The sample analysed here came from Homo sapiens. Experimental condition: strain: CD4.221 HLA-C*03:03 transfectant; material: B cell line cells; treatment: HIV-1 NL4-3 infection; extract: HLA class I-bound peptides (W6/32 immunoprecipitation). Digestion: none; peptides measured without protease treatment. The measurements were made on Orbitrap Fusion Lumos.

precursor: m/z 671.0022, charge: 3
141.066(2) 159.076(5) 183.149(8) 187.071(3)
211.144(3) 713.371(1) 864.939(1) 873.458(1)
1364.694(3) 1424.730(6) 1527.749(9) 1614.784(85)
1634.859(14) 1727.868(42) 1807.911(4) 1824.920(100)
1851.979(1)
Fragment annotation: 159.076 a2+ | 183.149 PL-CO internal | 187.071 b2+ | 211.144 PL internal | 1364.694 y12+ | 1527.749 y13+ | 1614.784 y14+ | 1727.868 y15+ | 1824.920 y16+
Matches:
1. GEPLSYTRFSLARQVDGD	good
Monoisotopic mass: 2009.9807 Da
Precursor mass error: +2.0 ppm
Intensity explained: 89%
Cleavages seen: 5 of 17
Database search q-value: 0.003
Protein match: Transferrin receptor protein 1 (TFRC, P02786)